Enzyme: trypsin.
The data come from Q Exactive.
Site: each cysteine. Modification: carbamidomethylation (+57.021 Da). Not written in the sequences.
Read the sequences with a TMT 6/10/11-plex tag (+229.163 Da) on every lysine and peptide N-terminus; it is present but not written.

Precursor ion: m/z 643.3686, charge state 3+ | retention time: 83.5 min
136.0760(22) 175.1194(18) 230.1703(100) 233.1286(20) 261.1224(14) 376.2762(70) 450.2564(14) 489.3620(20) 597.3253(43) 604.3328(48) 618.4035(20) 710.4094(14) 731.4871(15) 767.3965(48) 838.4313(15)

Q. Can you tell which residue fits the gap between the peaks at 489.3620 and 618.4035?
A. Difference 129.0415, in line with glutamate (E) (residue mass 129.0426).

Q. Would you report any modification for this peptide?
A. No modification to report.

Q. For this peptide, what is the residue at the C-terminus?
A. Lysine, symbol K.

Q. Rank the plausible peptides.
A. TLCYAVPYIEIK (99%)

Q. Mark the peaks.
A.
  136.08 immonium Y
  230.17 tag ion
  233.13 internal-PY-CO
  261.12 internal-PY
  376.28 y1
  489.36 y2
  604.33 b3
  618.40 y3
  731.49 y4
  767.40 b4
  838.43 b5

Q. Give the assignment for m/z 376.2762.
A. At m/z 376.2762 the ion is y1, which denotes the last residue (K), charge 1+.

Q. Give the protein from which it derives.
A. Vitellogenin 2 (vtg2, Q1MTC4), residues 971 to 982; number of other genes with the same peptide: 5.

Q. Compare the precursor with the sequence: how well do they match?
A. That is an error of -2.8 ppm, since the calculated m/z is 643.3704.

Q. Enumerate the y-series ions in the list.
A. y1, y2, y3 and y4.